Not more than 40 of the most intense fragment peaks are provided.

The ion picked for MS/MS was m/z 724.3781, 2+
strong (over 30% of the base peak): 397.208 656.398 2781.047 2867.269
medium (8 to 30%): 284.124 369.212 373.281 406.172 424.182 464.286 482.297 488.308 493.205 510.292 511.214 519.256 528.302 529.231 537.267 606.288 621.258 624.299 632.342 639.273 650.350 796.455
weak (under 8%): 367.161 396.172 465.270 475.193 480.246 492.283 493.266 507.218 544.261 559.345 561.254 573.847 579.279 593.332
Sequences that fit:
1) DVFGQSGTPADLLK [good, 90%]
Modified residues: none
Error: +4.3 ppm
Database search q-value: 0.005
Protein: Transketolase, central and C-terminal (Sedoheptulose-7-phosphate:D-glyceraldehyde-3-phosphate glycolaldehydetransferase) (tkt', Q185J5)
Position in protein: 276-289
Taxon: Clostridioides difficile
Neutral mass: 1446.742 Da
Residues the ladder does not order: D1-T8, L12-K14
Identified fragments: y3 373.281, y4 488.308, y5 559.345, y6 656.398, y8-H2O 796.455, b5-H2O 529.231, int PAD 284.124, int PADL 397.208, int PADLL 510.292

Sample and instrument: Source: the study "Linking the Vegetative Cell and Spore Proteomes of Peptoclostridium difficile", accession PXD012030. Sample species: Clostridioides difficile 630. Sample details: strain: 630; method: 15N metabolic labelling; ZIC-HILIC fractionation; nanoLC FT-ICR MS/MS. Protein digestion was performed with trypsin.